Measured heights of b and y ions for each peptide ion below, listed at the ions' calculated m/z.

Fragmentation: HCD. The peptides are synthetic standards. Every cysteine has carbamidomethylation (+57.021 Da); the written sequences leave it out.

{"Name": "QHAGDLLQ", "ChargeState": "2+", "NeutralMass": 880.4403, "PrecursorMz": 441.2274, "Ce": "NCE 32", "peak_list": {"147.0764": [100, "y1"], "255.1088": [1, "b5++"], "260.1605": [10, "y2"], "266.1248": [12, "b2"], "337.1619": [6, "b3"], "509.2103": [13, "b5"], "622.2944": [43, "b6"], "735.3784": [10, "b7"]}}

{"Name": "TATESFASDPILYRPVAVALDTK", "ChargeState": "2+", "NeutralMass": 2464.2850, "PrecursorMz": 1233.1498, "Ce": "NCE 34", "peak_list": {"147.1128": [11, "y1"], "173.0921": [14, "b2"], "248.1605": [43, "y2"], "274.1397": [11, "b3"], "363.1874": [16, "y3"], "403.1823": [3, "b4"], "476.2715": [13, "y4"], "490.2144": [6, "b5"], "547.3086": [19, "y5"], "637.2828": [4, "b6"], "646.3770": [6, "y6"], "708.3199": [5, "b7"], "717.4141": [7, "y7"], "778.4639": [25, "y14++"], "795.3519": [3, "b8"], "879.4935": [2, "y16++"], "910.3788": [4, "b9"], "913.5353": [9, "y9"], "915.0120": [2, "y17++"], "988.5462": [3, "y18++"], "1032.0623": [6, "y19++"], "1069.6365": [8, "y10"], "1096.5835": [2, "y20++"], "1147.1073": [3, "y21++"], "1345.7838": [18, "y12"], "1458.8679": [4, "y13"], "1552.7642": [5, "b14"], "1555.9207": [100, "y14"], "1670.9476": [12, "y15"], "1748.8854": [3, "b16"], "1757.9796": [19, "y16"], "1819.9225": [2, "b17"], "1829.0167": [16, "y17"], "1976.0851": [4, "y18"]}}

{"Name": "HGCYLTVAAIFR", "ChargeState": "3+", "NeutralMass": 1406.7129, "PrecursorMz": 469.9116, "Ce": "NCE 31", "peak_list": {"175.1190": [13, "y1"], "195.0876": [6, "b2"], "218.1394": [2, "y3++"], "316.1365": [3, "b5++"], "322.1874": [15, "y2"], "355.1183": [13, "b3"], "366.6603": [21, "b6++"], "435.2714": [26, "y3"], "506.3085": [60, "y4"], "518.1816": [46, "b4"], "577.3456": [100, "y5"], "631.2657": [24, "b5"], "676.4141": [30, "y6"], "732.3134": [22, "b6"], "777.4617": [26, "y7"], "831.3818": [7, "b7"], "902.4189": [2, "b8"], "973.4560": [1, "b9"]}}

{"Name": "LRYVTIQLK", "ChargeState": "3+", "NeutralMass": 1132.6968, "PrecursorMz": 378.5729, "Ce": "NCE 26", "peak_list": {"147.1128": [20, "y1"], "217.1315": [6, "b3++"], "251.1734": [7, "y4++"], "260.1969": [39, "y2"], "266.6657": [1, "b4++"], "270.1924": [48, "b2"], "301.6972": [5, "y5++"], "317.1896": [20, "b5++"], "351.2314": [9, "y6++"], "388.2554": [50, "y3"], "433.2558": [78, "b3"], "501.3395": [80, "y4"], "510.8137": [12, "y8++"], "532.3242": [71, "b4"], "602.3872": [100, "y5"], "633.3719": [50, "b5"], "701.4556": [1, "y6"], "746.4559": [4, "b6"], "874.5145": [2, "b7"]}}

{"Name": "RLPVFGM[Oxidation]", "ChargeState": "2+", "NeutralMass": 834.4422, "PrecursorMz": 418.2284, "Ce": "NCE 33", "peak_list": {"166.0532": [100, "y1"], "223.0747": [90, "y2"], "270.1924": [26, "b2"], "370.1431": [14, "y3"], "466.3136": [96, "b4"], "613.3820": [56, "b5"], "670.4035": [58, "b6"]}}

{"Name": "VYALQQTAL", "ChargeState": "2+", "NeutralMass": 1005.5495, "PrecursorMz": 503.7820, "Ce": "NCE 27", "peak_list": {"132.1019": [100, "y1"], "203.1390": [33, "y2"], "263.1390": [42, "b2"], "304.1867": [8, "y3"], "334.1761": [38, "b3"], "447.2602": [13, "b4"], "575.3188": [14, "b5"], "703.3774": [10, "b6"], "804.4250": [19, "b7"], "875.4622": [19, "b8"]}}

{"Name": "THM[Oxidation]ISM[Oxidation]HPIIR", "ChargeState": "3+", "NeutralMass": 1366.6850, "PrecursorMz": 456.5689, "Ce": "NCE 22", "peak_list": {"175.1190": [2, "y1"], "239.1139": [22, "b2"], "249.6736": [12, "y4++"], "318.2030": [2, "y5++"], "386.1493": [3, "b3"], "391.7207": [1, "y6++"], "401.2871": [2, "y3"], "435.2367": [100, "y7++"], "491.7787": [6, "y8++"], "498.3398": [28, "y4"], "499.2333": [2, "b4"], "565.2964": [33, "y9++"], "633.8259": [2, "y10++"], "635.3987": [2, "y5"], "733.3008": [2, "b6"], "869.4662": [1, "y7"], "870.3597": [3, "b7"]}}

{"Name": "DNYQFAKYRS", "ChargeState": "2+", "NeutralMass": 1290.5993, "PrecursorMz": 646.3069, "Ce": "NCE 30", "peak_list": {"230.0771": [74, "b2"], "262.1510": [10, "y2"], "393.1405": [26, "b3"], "425.2143": [30, "y3"], "450.2403": [12, "y7++"], "521.1990": [9, "b4"], "531.7720": [39, "y8++"], "553.3093": [23, "y4"], "588.7935": [25, "y9++"], "593.7856": [16, "b9++"], "624.3464": [55, "y5"], "668.2675": [5, "b5"], "771.4148": [100, "y6"], "899.4734": [45, "y7"], "1062.5367": [16, "y8"]}}

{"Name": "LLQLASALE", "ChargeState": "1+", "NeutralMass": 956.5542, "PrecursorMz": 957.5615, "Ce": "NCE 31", "peak_list": {"148.0604": [1, "y1"], "227.1754": [21, "b2"], "261.1445": [7, "y2"], "355.2340": [100, "b3"], "419.2137": [2, "y4"], "468.3181": [23, "b4"], "490.2508": [3, "y5"], "539.3552": [20, "b5"], "603.3348": [3, "y6"], "626.3872": [11, "b6"], "697.4243": [15, "b7"], "810.5084": [3, "b8"]}}

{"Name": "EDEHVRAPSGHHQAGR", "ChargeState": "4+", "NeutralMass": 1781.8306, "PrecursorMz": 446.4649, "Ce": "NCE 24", "peak_list": {"284.6512": [100, "y5++"], "303.1775": [25, "y3"], "353.1806": [17, "y6++"], "391.8710": [25, "y11+++"], "424.8938": [50, "y12+++"], "431.2361": [42, "y4"], "470.5801": [42, "y13+++"], "473.7337": [25, "y9++"], "513.5943": [42, "y14+++"], "551.9366": [42, "y15+++"], "608.2787": [17, "b11++"]}}

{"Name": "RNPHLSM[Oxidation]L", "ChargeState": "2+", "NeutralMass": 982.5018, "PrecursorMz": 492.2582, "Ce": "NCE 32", "peak_list": {"132.1019": [5, "y1"], "253.1351": [46, "b4++"], "271.1513": [20, "b2"], "279.1373": [20, "y2"], "309.6772": [36, "b5++"], "353.1932": [83, "b6++"], "366.1693": [16, "y3"], "368.2041": [5, "b3"], "426.7109": [36, "b7++"], "479.2534": [3, "y4"], "505.2630": [100, "b4"], "616.3123": [3, "y5"], "618.3470": [48, "b5"], "705.3791": [18, "b6"], "713.3651": [6, "y6"], "852.4145": [3, "b7"]}}

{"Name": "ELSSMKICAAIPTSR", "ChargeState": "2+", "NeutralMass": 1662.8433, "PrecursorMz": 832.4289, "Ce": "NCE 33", "peak_list": {"175.1190": [16, "y1"], "243.1339": [10, "b2"], "460.2514": [78, "y4"], "558.8134": [12, "y10++"], "573.3355": [14, "y5"], "644.3726": [21, "y6"], "711.3656": [10, "y13++"], "715.4097": [20, "y7"], "767.9077": [5, "y14++"], "789.4175": [19, "b7"], "875.4404": [100, "y8"], "988.5244": [80, "y9"], "1091.5223": [7, "b10"], "1116.6194": [42, "y10"], "1204.6064": [8, "b11"], "1247.6599": [18, "y11"], "1334.6919": [7, "y12"], "1421.7239": [9, "y13"]}}